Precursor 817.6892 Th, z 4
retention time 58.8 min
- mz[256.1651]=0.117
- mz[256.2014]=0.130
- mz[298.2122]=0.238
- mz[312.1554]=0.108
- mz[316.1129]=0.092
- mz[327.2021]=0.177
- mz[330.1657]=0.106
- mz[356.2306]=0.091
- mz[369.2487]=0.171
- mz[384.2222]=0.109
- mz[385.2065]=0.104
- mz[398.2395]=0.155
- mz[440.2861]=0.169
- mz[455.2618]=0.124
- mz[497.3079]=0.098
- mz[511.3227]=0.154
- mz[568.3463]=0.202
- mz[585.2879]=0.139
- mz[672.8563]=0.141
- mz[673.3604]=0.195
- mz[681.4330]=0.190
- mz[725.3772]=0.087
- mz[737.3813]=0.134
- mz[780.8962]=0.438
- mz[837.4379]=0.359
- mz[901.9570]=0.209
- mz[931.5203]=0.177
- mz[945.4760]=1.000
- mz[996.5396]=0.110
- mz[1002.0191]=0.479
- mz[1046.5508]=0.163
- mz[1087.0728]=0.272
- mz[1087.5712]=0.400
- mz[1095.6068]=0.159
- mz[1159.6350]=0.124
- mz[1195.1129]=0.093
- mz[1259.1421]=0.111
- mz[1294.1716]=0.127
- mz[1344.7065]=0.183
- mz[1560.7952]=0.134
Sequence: AILAAAGIAEDVK[Acetyl]ISELSEGQIDTLRDEVAK (confidence 90%)
Modifications: acetylation on K13
Theoretical neutral mass: 3266.7246 Da
Intensity explained: 85%
Bonds covered: 18 of 30
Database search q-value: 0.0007
Annotated peaks:
931.5203 → y8
1046.5508 → y9
1159.6350 → y10
1344.7065 → y12
672.8563 → y12++
737.3813 → y13++
1560.7952 → y14
780.8962 → y14++
837.4379 → y15++
901.9570 → y16++
945.4760 → y17++
1002.0191 → y18++
1087.0728 → y19++
1294.1716 → y23++
298.2122 → b3
369.2487 → b4
440.2861 → b5
511.3227 → b6
568.3463 → b7
681.4330 → b8
996.5396 → b11
1095.6068 → b12
256.1651 → int LAA
312.1554 → int ISE-H2O
316.1129 → int AED
327.2021 → int LAAA
330.1657 → int ISE
385.2065 → int DVK[Acetyl]
673.3604 → y12++ iso1
1087.5712 → y19++ iso1

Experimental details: The peptides come from proteins digested with trypsin. How were the ions fragmented? By HCD.